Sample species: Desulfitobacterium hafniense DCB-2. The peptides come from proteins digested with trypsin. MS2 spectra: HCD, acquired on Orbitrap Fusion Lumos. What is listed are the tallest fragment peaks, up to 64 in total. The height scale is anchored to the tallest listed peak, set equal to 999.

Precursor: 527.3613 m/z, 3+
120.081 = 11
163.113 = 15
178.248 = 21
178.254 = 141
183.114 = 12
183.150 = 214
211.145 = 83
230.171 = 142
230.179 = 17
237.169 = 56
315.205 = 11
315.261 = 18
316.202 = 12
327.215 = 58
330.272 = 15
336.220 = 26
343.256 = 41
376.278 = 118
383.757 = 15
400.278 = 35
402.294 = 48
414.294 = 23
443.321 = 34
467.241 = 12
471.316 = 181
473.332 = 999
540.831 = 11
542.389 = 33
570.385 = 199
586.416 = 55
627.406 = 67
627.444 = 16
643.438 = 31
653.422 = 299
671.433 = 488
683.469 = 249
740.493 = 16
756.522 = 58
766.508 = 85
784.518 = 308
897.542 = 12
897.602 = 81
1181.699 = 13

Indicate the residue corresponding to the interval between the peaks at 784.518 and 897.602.
The gap is 113.084, which matches leucine or isoleucine (L/I), residue mass 113.084.

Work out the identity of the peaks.
183.150 (internal LP-28), 211.145 (internal LP), 230.171 (tag ion), 237.169 (y2^2), 315.261 (a1), 343.256 (b1), 376.278 (y1), 400.278 (b2), 443.321 (a3), 471.316 (b3), 473.332 (y2), 542.389 (a4), 570.385 (b4), 586.416 (y3), 643.438 (a5), 653.422 (b5-18), 671.433 (b5), 683.469 (y4), 756.522 (a6), 766.508 (b6-18), 784.518 (b6), 897.602 (b7)

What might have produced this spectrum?
[TMT6plex]-IGAVTLLPLPK[TMT6plex]
Match confidence: firm
Close rivals: none

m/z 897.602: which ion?
The signal at m/z 897.602 corresponds to b7, namely the first 7 residues (IGAVTLL), charge 1+.

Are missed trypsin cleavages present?
There are none.

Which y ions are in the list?
y1, y2, y3 and y4.